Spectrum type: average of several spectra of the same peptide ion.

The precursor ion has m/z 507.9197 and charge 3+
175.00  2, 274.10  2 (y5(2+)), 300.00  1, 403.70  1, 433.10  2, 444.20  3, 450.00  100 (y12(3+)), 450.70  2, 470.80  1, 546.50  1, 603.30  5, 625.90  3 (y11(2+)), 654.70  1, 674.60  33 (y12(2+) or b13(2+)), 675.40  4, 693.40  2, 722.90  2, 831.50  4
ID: SSPGSYHLFLNGSR
Posterior probability: 99%
Calculated mass: 1520.7372 Da
Explained intensity: 82%
Cleavages seen: 3 of 13
From protein: Acetyl-CoA carboxylase (cut6, P78820)
Residues: 647-660
Order not fixed by the main ion series: G4-F9, L10-R14

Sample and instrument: Species: Schizosaccharomyces pombe. Fragmentation technique: CID. The fragment scans are low resolution (about ±0.5 m/z).